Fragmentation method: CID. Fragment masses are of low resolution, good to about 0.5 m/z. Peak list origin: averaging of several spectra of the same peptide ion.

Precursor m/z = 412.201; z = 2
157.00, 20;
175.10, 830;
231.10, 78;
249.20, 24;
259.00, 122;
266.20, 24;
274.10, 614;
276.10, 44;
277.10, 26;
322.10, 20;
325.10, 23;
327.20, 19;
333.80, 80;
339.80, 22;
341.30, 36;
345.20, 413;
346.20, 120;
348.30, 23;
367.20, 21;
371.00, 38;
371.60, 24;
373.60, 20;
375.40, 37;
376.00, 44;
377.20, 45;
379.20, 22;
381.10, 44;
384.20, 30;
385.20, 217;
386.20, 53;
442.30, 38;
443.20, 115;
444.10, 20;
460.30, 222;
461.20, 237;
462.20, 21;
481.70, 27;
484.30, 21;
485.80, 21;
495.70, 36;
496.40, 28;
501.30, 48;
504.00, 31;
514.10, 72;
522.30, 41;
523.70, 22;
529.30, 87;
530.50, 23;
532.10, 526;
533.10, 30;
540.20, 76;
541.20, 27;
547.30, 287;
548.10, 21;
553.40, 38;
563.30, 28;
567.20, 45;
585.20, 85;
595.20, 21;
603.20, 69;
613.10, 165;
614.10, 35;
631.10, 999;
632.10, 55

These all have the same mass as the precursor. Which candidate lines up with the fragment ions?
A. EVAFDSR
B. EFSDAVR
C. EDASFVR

Pick B, EFSDAVR. In terms of matched b and y ions, the counts are 3 for A, 7 for B and 2 for C.

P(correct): 0.99
Annotation:
175.10  y1
274.10  y2
532.10  b5-H2O
345.20  y3
547.30  y5
461.20  b4-H2O
460.30  y4
259.00  b2-H2O
443.20  y4-NH3
529.30  y5-H2O
533.10  b5-H2O iso1
249.20  a2
462.20  b4-H2O iso1
444.10  y4-NH3 iso1
157.00  y1-H2O
327.20  y3-H2O